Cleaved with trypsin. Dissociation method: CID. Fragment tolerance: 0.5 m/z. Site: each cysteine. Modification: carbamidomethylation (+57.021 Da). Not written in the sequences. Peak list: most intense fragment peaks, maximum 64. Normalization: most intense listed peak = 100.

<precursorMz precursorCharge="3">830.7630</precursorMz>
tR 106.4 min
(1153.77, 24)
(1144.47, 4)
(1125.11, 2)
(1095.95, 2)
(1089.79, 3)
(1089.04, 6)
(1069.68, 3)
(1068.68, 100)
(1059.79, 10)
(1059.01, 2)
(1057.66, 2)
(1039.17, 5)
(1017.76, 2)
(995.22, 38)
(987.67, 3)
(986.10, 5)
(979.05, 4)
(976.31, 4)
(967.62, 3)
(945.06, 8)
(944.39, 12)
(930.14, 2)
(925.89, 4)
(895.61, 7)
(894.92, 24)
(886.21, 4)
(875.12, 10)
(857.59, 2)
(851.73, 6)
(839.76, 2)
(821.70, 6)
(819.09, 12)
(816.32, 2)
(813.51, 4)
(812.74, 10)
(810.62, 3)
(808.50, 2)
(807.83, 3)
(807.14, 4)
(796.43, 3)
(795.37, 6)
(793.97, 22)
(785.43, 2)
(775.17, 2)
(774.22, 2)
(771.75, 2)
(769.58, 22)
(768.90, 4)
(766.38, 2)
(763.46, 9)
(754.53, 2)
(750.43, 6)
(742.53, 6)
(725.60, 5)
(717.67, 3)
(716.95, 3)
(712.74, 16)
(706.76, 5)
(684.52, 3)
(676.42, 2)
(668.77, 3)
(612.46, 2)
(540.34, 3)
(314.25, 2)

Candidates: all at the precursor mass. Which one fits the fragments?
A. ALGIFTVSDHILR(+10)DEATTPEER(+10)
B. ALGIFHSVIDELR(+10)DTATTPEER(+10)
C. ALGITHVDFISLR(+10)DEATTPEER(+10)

ALGIFTVSDHILR(+10)DEATTPEER(+10), choice A.

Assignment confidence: 99%
Peak identities: 1068.68 y18^2, 995.22 y17^2, 1153.77 y20^2 or b21^2, 894.92 y15^2, 793.97 y13^2, 769.58 y20^3 or b21^3, 712.74 y18^3, 944.39 y16^2, 1059.79 y18-H2O^2, 875.12 b16^2, 763.46 y20-H2O^3 or b21-H2O^3, 742.53 y6, 795.37 y7-H2O, 1089.04 b20^2, 725.60 y12^2, 540.34 y4, 314.25 y2, 1057.66 y9